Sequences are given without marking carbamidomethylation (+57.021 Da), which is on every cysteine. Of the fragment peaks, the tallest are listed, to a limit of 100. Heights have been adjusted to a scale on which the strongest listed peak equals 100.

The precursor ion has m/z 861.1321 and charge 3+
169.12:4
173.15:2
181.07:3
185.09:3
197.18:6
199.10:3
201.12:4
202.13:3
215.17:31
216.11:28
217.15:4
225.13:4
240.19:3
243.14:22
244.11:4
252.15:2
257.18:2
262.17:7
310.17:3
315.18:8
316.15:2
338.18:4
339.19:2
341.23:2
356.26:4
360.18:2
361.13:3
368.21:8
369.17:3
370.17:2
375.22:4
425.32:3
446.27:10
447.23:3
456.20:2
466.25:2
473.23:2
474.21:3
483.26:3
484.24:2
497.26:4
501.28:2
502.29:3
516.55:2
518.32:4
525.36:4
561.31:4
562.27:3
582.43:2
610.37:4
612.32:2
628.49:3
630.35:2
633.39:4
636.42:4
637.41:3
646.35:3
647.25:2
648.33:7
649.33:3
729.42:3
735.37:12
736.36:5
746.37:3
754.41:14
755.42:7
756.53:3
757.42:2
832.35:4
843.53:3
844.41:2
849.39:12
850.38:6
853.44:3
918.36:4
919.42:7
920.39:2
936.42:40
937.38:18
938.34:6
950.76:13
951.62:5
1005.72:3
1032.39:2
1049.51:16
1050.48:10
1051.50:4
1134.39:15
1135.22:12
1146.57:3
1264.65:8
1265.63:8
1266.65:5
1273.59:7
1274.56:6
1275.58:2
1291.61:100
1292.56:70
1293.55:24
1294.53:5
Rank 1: no peptide assigned
Measured neutral mass: 2580.374 Da

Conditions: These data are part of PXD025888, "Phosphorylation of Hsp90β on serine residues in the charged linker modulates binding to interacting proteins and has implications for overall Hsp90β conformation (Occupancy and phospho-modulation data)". Species sampled: Homo sapiens. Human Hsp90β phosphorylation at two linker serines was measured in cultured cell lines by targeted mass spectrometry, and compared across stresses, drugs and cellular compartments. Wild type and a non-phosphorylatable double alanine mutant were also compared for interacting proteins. Instrument: Orbitrap Fusion. The fragment scans are low resolution (about ±0.5 m/z).